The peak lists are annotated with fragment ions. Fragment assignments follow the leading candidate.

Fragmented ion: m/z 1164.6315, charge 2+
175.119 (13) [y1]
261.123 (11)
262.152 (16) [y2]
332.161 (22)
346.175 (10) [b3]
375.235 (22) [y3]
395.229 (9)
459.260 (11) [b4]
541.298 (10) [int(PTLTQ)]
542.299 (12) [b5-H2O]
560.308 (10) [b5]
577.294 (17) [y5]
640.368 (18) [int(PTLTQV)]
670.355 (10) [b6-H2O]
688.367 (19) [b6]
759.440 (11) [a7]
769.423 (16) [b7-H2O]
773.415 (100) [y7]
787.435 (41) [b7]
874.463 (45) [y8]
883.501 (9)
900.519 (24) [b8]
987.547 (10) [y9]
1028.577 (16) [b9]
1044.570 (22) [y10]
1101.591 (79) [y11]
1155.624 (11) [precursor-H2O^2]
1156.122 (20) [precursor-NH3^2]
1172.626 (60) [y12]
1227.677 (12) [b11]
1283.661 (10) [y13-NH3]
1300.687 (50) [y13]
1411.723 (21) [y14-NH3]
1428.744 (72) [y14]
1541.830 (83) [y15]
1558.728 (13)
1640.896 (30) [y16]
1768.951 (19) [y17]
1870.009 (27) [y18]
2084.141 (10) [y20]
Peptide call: FPTLTQVIQQAGGLTPVSDISR
Estimated confidence: 0.99
PTMs: none; Molecular formula: C103H170N28O33; Backbone bonds with an ion: 18 of 21; Source protein: GumB protein (gumB, P73198); Taxon: Synechocystis sp.; Residues whose order the peaks leave open: F1-P2, P16-V17, S18-D19

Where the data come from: The sample analysed here came from Synechocystis sp. PCC 6803 substr. GT-I. Sample details: strain: PCC 6803 substrain GT-I; material: cells; medium: BG-11; setting: turbidostat photobioreactor, artificial day-night light regime, 7% CO2. Protein cleavage by trypsin. Note that the data were acquired on Q Exactive HF with HCD fragmentation.